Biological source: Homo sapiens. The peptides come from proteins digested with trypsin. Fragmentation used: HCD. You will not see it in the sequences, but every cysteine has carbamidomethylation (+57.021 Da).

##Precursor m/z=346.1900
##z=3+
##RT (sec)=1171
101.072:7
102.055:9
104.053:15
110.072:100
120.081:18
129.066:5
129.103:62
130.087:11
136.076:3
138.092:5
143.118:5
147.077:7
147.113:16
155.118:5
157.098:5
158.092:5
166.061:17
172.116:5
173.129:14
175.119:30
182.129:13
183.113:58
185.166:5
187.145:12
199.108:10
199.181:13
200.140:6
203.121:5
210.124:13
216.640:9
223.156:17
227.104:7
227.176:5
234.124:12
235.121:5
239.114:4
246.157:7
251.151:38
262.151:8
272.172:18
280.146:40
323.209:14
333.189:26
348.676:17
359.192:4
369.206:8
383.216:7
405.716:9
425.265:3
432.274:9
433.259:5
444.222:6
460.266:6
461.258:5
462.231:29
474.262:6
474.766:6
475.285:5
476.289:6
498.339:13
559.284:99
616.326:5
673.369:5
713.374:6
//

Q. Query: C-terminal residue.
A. R, arginine.

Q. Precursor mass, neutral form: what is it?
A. Computed: 1035.548 Da. Method: (m/z − 1.00728) × 3.

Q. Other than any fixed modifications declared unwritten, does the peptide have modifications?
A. The answer is no.

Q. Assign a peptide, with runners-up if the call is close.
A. QVLHPEASR (99%)

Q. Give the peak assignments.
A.
* 101.072 = a1
* 102.055 = E immonium
* 110.072 = H immonium
* 158.092 = y1-NH3
* 175.119 = y1
* 199.108 = int(PE-CO)
* 200.140 = a2
* 210.124 = b2-H2O
* 223.156 = int(LH-CO)
* 227.104 = int(PE)
* 235.121 = int(HP)
* 251.151 = int(LH)
* 262.151 = y2
* 280.146 = y5 2+
* 323.209 = b3-H2O
* 333.189 = y3
* 348.676 = y6 2+
* 444.222 = y4-H2O
* 460.266 = b4-H2O
* 462.231 = y4
* 559.284 = y5

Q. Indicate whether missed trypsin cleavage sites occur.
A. None present.

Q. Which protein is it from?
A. Epithelial splicing regulatory protein 2 (ESRP2, Q9H6T0), residues 138 to 146.

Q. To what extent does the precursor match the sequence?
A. The mass error is +2.0 ppm, as the calculated m/z is 346.1893.